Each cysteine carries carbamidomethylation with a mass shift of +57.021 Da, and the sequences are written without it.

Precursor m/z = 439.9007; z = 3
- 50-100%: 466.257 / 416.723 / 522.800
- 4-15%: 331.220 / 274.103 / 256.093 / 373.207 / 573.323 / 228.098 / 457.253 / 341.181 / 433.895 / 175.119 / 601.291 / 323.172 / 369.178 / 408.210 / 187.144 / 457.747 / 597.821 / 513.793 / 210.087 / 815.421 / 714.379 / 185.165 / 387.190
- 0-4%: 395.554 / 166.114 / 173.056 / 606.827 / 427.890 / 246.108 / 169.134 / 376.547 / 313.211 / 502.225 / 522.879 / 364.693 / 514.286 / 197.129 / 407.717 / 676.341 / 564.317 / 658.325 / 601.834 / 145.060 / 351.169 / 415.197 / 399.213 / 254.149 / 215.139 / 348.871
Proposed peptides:
  DGTLVSGGGKDRR (high)
Modified residues: none; Matched intensity: 82%; Bonds covered: 8 of 12; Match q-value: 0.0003; Source protein: Echinoderm microtubule-associated protein-like 1 (Eml1, Q05BC3); Protein positions: 470-482; Protein's organism: Mus musculus; Neutral mass: 1316.680 Da; Order not shown by the fragments: G7-D11
What each peak is:
466.257	y9++
416.723	y8++
522.800	y10++
331.220	y2
274.103	b3
256.093	b3-H2O
373.207	y7++
573.323	y11++
457.253	y9-H2O++
433.895	precursor-H2O+++
175.119	y1
369.178	b4-H2O
408.210	y8-NH3++
187.144	int TL-CO
457.747	y9-NH3++
513.793	y10-H2O++
387.190	b4
166.114	y2++
173.056	b2
246.108	a3
313.211	y2-H2O
364.693	y7-NH3++
514.286	y10-NH3++
197.129	int TL-H2O
407.717	y8-H2O++
564.317	y11-H2O++
601.834	y12++
145.060	a2
215.139	int TL
348.871	y10+++

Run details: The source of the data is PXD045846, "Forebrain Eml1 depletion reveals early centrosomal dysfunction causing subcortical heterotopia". The sample material stems from Mus musculus. Sample conditions: strain: Neuro2A; material: cells; genotype: BioID-EML1 wild type; treatment: biotin; dose: 0.05 mM; extract: streptavidin pull-down of biotinylated proteins. Proteins were subjected to digestion with trypsin. The instrument was Q Exactive, and the fragmentation method was HCD.